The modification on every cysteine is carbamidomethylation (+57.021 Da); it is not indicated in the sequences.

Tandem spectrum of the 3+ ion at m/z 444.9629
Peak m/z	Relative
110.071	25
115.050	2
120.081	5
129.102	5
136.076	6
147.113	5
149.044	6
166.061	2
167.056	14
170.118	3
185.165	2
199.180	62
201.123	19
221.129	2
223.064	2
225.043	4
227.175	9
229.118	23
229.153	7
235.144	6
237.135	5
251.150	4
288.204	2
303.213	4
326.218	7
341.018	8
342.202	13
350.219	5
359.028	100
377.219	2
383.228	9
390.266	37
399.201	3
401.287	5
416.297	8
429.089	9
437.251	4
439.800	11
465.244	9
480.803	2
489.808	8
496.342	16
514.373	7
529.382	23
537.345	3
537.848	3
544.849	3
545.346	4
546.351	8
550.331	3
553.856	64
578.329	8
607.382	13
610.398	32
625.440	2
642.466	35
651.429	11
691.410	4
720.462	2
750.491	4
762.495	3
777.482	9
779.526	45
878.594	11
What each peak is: 110.071 -> imm. H, 129.102 -> y1-H2O+, 147.113 -> y1+, 199.180 -> a2+, 201.123 -> internal ID-CO, 227.175 -> b2+, 229.118 -> internal ID, 237.135 -> internal VH, 251.150 -> internal HL, 303.213 -> y2+, 342.202 -> b3+, 350.219 -> internal LVH, 390.266 -> y6++, 416.297 -> y3+, 439.800 -> y7++, 465.244 -> internal DLVH, 496.342 -> y8++, 529.382 -> y4+, 544.849 -> y9-H2O++, 545.346 -> y9-NH3++, 553.856 -> y9++, 610.398 -> y10++, 625.440 -> y5-NH3+, 642.466 -> y5+, 691.410 -> b6+, 762.495 -> y6-NH3+, 779.526 -> y6+, 878.594 -> y7+
ID: IIDLVHLLLRK (confident, 99%)
Modifications: none
Monoisotopic mass: 1331.8653 Da
Precursor mass error: +1.2 ppm
Bonds covered: 10 of 10
Protein's organism: Homo sapiens
Order not fixed by the main ion series: none

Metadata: The sample originates from Homo sapiens. Recorded for this sample: strain: U2OS; treatment: hydroxyurea; time: 24 h; extract: His10-SUMO-2 conjugate purification (denaturing). Digestion was done with trypsin. Dissociation method: HCD.